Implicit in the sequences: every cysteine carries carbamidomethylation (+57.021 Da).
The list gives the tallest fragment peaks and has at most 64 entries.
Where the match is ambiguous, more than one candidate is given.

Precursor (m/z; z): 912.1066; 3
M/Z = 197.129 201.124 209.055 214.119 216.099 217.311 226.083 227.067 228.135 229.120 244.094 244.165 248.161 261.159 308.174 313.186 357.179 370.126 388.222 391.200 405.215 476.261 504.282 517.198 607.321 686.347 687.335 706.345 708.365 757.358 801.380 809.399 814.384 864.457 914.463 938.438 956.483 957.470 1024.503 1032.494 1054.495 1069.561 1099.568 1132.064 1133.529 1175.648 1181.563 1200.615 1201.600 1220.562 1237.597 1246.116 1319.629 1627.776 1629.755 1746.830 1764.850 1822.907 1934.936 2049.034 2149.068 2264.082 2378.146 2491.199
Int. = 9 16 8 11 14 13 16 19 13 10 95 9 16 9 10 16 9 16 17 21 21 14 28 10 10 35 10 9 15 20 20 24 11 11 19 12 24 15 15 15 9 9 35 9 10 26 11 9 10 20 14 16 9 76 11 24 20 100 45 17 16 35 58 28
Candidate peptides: {"DQLDNTIGIHPTCAEIFTTMEVTK": 0.99}
Chemical formula: C117H188N30O41S2 | Theoretical neutral mass: 2733.2990 Da | Error: -0.4 ppm | Explained intensity: 51% | Protein's organism: Danio rerio
Peak annotations:
mz,ion
201.124,internal-VT
216.099,a2
226.083,b2-H2O
227.067,b2-NH3
229.120,internal-LD
244.094,b2
248.161,y2
261.159,internal-IF
308.174,internal-GIH
357.179,b3
607.321,y5
706.345,y12-H2O²⁺
708.365,y6
757.358,y13-NH3²⁺
809.399,y7
814.384,y14²⁺
956.483,y8
1024.503,y18²⁺
1069.561,y9
1132.064,y20²⁺
1181.563,y10-NH3
1237.597,y22-NH3²⁺
1246.116,y22²⁺
1627.776,y14
1746.830,y15-H2O
1764.850,y15
1934.936,y17
2149.068,y19
2378.146,y21
2491.199,y22

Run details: The analysed material came from Danio rerio. Recorded for this sample: material: regenerating mandible tissue. Digestion: trypsin. Source instrument: Q Exactive HF. Fragments with a clear isotope pattern were recalculated as singly charged ions.